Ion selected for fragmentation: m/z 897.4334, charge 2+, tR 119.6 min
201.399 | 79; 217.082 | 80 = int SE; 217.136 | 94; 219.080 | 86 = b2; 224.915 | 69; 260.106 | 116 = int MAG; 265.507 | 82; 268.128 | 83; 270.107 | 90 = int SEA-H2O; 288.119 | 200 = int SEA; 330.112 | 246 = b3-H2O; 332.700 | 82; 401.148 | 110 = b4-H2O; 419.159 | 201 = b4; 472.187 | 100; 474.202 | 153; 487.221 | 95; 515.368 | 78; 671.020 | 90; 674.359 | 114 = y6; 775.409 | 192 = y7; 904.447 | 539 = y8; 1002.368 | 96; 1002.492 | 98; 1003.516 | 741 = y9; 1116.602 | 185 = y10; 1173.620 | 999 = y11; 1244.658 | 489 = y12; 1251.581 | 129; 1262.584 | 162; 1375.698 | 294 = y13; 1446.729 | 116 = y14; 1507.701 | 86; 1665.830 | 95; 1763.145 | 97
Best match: MSEAMAGLVETSNNLAR
Estimated confidence: 99%
Not ruled out: none
PTMs: none
Formula: C72H124N22O27S2
Precursor mass error: +4.2 ppm
Cleavages seen: 10 of 16
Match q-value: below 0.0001
Protein: Cytosol non-specific dipeptidase (pepD, Q8KDJ2)
Residues: 335-351
Observed mass: 1792.852 Da
Residues whose order the peaks leave open: M1-S2, S12-R17

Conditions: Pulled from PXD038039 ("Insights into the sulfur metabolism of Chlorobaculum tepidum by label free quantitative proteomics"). organism=Chlorobaculum tepidum TLS. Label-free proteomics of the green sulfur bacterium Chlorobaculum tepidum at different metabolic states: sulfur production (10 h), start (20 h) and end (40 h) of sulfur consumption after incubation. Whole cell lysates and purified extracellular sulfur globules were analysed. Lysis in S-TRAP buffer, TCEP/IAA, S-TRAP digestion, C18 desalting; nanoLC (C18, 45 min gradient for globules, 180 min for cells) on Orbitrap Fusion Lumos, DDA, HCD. Cleaved with trypsin. Precursors were fragmented using HCD.